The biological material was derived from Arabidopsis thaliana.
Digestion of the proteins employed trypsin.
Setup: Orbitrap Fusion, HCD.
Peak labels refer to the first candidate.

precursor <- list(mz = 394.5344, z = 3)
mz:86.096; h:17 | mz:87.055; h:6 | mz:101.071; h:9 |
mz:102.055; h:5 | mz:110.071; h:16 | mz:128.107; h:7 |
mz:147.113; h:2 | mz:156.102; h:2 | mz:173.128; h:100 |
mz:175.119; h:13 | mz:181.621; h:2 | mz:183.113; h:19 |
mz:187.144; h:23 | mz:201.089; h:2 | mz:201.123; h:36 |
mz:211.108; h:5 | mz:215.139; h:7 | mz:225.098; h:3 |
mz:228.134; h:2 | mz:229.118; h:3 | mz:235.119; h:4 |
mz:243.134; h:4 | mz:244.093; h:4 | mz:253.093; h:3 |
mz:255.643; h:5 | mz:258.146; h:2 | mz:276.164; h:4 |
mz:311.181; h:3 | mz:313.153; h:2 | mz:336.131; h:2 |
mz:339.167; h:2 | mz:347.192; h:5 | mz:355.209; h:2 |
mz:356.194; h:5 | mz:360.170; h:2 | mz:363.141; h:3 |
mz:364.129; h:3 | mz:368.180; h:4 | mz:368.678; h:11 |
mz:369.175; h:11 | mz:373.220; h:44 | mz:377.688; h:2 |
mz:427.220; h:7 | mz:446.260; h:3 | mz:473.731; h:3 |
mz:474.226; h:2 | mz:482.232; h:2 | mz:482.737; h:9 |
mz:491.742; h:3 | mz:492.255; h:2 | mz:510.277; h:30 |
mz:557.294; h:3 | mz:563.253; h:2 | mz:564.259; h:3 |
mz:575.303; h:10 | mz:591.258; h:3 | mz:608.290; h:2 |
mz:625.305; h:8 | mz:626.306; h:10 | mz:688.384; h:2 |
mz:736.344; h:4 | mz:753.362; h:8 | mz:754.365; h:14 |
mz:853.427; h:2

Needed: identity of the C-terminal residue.
Residue: arginine (R).

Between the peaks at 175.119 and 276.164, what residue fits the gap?
Delta = 101.045; match: threonine (T) (residue mass 101.048).

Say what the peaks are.
86.096: immonium L/I, 101.071: immonium Q, 102.055: immonium E, 110.071: immonium H, 173.128: a2, 175.119: y1, 183.113: b2-H2O, 201.123: b2, 211.108: internal EV-H2O, 215.139: internal LE-CO, 225.098: internal DH-CO, 228.134: internal VQ, 229.118: internal EV, 235.119: internal HP, 243.134: internal LE, 244.093: internal QD, 253.093: internal DH, 255.643: y4^2+, 276.164: y2, 313.153: y5^2+, 355.209: y3-H2O, 356.194: y3-NH3, 368.180: y6-H2O^2+, 373.220: y3, 482.232: y8-H2O^2+, 510.277: y4, 557.294: b5, 625.305: y5, 753.362: y6

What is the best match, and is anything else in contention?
{"SLEVQDHPTR": "firm, 99%"}

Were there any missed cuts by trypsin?
No, none.